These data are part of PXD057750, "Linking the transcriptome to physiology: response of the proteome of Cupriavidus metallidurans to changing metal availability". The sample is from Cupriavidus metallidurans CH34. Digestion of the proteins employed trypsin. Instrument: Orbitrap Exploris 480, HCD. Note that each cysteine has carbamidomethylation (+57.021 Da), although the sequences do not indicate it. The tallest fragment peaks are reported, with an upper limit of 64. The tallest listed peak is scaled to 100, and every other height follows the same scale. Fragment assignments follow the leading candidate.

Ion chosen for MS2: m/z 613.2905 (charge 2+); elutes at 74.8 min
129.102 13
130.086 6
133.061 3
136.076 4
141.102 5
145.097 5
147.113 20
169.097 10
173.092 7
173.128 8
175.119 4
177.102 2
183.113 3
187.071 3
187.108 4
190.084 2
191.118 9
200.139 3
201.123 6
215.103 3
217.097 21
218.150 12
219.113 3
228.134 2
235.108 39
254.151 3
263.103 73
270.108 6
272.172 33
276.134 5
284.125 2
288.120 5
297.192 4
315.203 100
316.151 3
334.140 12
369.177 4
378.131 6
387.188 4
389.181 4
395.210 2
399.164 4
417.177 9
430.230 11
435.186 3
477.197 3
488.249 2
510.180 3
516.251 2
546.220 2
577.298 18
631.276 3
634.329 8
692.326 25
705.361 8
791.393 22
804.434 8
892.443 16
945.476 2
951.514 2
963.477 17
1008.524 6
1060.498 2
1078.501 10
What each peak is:
ion	m/z
y1 +K	147.113
y2 +A	218.150
y3 +P	315.203
y4 +D	430.230
y5 +F	577.298
y6 +D	692.326
y7 +V	791.393
y8 +T	892.443
y9 +A	963.477
y10 +D	1078.501
b2 +FD	263.103
b3 +A	334.140
b4 +T	435.186
y1-H2O	129.102
y1-NH3	130.086
y2-H2O	200.139
y2-NH3	201.123
y3-H2O	297.192
y10-H2O	1060.498
b4-H2O	417.177
b6-H2O	631.276
a2	235.108
int(PA-CO)	141.102
int(AT-CO)	145.097
int(PA)	169.097
int(AT)	173.092
int(DA)	187.071
int(VD-CO)	187.108
int(VD)	215.103
int(DAT-H2O)	270.108
int(DPA)	284.125
int(DAT)	288.120
int(TVD)	316.151
int(DFD)	378.131
int(DATV)	387.188
int(VDFD)	477.197
Possible peptides:
#1 FDATVDFDPAK: 99%
Modifications: none | Formula: C56H80N12O19 | Calculated mass: 1224.5663 Da | Intensity explained: 76% | Backbone bonds with an ion: 10 of 10 | Protein match: Uncharacterized YceI-like periplasmic protein (Rmet_2954, Q1LJ49) | Observed mass: 1224.566 Da | Order taken from the database: none